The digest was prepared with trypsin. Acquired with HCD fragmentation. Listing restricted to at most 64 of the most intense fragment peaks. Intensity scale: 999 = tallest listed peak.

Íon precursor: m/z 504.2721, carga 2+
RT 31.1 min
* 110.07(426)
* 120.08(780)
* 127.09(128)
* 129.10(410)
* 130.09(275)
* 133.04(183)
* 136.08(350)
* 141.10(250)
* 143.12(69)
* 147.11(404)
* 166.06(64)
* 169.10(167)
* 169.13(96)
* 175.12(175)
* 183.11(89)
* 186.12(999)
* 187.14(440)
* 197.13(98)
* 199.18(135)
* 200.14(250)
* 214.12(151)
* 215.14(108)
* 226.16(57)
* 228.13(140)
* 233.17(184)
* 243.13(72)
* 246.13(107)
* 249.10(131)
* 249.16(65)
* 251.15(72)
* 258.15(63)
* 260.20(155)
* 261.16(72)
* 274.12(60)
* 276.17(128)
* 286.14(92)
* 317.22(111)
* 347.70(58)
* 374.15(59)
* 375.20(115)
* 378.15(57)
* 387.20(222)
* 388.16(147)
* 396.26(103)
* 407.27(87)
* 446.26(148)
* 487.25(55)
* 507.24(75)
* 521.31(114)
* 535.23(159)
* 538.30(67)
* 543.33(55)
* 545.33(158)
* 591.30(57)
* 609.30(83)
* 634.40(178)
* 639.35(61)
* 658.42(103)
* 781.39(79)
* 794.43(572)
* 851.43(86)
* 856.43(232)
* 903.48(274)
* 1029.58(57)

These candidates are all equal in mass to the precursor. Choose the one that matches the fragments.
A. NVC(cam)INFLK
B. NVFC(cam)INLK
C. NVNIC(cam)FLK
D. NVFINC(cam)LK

NVC(cam)INFLK, candidate A. Matched b and y ions per candidate: 9 for A, 4 for B, 5 for C and 4 for D.

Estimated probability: 0.99
Peak labels: 120.08 imm(F), 129.10 y1-H2O, 130.09 y1-NH3, 133.04 imm(C(cam)), 147.11 y1, 186.12 a2, 214.12 b2, 260.20 y2, 261.16 y4 2+, 374.15 b3, 375.20 internal INF, 407.27 y3, 521.31 y4, 535.23 internal C(cam)INF, 634.40 y5, 794.43 y6